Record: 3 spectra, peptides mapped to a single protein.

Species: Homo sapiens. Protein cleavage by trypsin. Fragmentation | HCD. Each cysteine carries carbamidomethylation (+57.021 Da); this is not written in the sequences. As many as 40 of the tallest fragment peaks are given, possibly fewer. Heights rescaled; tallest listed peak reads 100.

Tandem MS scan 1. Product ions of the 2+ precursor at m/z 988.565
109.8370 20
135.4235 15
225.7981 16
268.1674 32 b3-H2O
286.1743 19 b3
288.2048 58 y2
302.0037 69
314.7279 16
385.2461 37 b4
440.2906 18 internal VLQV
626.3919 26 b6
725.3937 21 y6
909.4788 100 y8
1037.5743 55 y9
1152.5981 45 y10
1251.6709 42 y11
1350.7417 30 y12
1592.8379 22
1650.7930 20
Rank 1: ATLVLQVVDKPSPPQDLR (confidence 0.99)

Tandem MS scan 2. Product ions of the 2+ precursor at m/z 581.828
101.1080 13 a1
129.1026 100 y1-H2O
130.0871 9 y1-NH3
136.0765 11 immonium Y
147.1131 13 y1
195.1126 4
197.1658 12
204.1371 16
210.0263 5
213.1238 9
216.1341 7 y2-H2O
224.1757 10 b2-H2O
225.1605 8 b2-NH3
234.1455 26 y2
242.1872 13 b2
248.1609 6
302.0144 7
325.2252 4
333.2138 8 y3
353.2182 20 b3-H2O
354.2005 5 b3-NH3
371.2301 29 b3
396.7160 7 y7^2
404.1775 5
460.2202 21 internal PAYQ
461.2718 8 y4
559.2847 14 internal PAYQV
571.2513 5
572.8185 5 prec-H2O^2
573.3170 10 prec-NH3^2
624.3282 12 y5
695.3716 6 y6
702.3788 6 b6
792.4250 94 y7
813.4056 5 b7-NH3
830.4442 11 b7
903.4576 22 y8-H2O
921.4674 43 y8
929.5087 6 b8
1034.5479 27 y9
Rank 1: KLEPAYQVSK (confidence 0.99)

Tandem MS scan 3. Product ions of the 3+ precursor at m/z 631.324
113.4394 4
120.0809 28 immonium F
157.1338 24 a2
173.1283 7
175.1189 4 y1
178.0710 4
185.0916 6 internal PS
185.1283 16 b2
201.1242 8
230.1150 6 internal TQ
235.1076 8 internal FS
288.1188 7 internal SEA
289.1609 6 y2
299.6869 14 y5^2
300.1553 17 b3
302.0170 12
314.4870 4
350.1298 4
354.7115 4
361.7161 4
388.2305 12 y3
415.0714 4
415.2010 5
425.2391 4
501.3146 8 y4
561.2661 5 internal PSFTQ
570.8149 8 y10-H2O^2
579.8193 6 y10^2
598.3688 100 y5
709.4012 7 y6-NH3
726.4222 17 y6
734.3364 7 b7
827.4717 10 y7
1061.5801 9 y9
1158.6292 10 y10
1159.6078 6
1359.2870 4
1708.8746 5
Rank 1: ALDFSEAPSFTQPLVNR (confidence 0.99)

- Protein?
  Myosin-binding protein C, cardiac-type (MYBPC3, Q14896).

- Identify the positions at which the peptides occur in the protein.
  KLEPAYQVSK (368-377), ATLVLQVVDKPSPPQDLR (1056-1073), ALDFSEAPSFTQPLVNR (1174-1190).

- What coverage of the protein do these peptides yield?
  4% of the protein: 45 of 1274 residues.